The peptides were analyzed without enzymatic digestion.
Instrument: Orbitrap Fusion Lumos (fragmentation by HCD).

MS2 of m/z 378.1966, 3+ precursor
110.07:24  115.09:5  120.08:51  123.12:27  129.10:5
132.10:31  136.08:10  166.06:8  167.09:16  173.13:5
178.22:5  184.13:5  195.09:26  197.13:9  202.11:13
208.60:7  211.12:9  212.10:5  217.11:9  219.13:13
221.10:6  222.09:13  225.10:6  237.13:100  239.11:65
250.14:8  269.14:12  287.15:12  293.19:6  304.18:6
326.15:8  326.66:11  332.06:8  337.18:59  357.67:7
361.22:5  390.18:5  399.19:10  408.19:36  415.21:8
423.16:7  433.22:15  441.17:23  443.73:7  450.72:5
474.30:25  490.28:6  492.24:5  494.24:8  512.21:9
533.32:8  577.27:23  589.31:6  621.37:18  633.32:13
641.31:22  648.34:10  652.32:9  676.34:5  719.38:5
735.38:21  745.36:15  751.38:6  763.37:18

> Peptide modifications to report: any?
No.

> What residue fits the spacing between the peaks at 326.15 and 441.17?
The residue matching the gap of 115.02 is aspartate (D), residue mass 115.03.

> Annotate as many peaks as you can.
110.07 is immonium H, 120.08 is immonium F, 132.10 is y1, 211.12 is a2, 219.13 is y2, 221.10 is b2-H2O, 239.11 is b2, 326.15 is b3, 399.19 is b7-H2O++, 408.19 is b7++, 423.16 is b4-H2O, 441.17 is b4, 474.30 is y4, 490.28 is int(FRVS), 492.24 is b9-H2O++, 512.21 is b5, 621.37 is y5

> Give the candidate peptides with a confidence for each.
THSDAFRVSL
Assignment confidence: high, 99%
Not ruled out: nothing close

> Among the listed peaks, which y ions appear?
y1, y2, y4 and y5.